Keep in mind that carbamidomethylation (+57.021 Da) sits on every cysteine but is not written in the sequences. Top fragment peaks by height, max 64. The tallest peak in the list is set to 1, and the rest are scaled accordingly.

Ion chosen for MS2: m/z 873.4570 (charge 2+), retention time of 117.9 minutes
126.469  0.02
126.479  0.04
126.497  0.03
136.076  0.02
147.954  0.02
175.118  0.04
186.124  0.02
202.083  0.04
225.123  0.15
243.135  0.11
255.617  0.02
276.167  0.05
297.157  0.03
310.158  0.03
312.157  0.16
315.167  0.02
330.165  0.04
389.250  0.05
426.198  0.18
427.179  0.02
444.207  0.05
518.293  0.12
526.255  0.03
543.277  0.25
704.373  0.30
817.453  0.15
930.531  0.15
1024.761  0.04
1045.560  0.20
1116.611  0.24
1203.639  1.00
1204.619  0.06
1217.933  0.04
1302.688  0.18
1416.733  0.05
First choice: [+42.0106]-SLSNVSADLIWEITR
Certainty: 0.99
Could also be: n/a
Mass error: -0.1 ppm
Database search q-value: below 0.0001
From protein: Ribosomal eL28/Mak16 domain-containing protein (SMACR_07107, A0A8S8ZJB6)
Measured neutral mass: 1744.899 Da
Labelled peaks: {"y10": 1203.639, "y5": 704.373, "b5": 543.277, "y9": 1116.611, "y8": 1045.560, "y11": 1302.688, "b4-H2O": 426.198, "b3-H2O": 312.157, "y7": 930.531, "b2-H2O": 225.123, "y6": 817.453, "y4": 518.293, "b2": 243.135, "y2": 276.167, "y3": 389.250, "y12": 1416.733, "b4": 444.207, "y1": 175.118, "internal-SN": 202.083, "b3": 330.165, "internal-LSN-H2O": 297.157, "b5-NH3": 526.255, "b4-NH3": 427.179, "internal-LSN": 315.167}

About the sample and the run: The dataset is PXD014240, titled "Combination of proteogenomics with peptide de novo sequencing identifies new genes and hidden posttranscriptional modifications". Sample species: Sordaria macrospora. Conditions of this sample: strain: R19027 (wild type); genotype: wild type; genome: PRJNA391581; material: mycelium; time: 7 days; medium: BMM liquid medium; method: trypsin digestion, pH 8. Proteins were proteolysed with trypsin.